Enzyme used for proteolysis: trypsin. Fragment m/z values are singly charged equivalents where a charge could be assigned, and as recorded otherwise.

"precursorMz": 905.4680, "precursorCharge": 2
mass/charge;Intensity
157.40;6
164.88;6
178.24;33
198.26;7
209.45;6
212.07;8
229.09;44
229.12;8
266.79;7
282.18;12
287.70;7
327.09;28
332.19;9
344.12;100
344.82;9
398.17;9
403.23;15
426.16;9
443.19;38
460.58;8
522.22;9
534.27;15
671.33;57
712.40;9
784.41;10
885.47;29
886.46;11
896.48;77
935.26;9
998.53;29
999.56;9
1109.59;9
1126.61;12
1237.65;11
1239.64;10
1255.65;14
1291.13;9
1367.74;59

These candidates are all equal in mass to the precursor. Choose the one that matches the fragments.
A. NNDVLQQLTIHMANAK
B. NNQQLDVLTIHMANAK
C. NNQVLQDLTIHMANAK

Option A: NNDVLQQLTIHMANAK. For the b and y ions, the match counts are 11 for A, 8 for B and 8 for C.

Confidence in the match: firm
Marked peaks:
b2-NH3 212.07
b2 229.09
b3-NH3 327.09
y3 332.19
b3 344.12
y4 403.23
b4-NH3 426.16
b4 443.19
y5 534.27
y6 671.33
y7 784.41
y8 885.47
y10 1126.61
y11-NH3 1237.65
y12 1367.74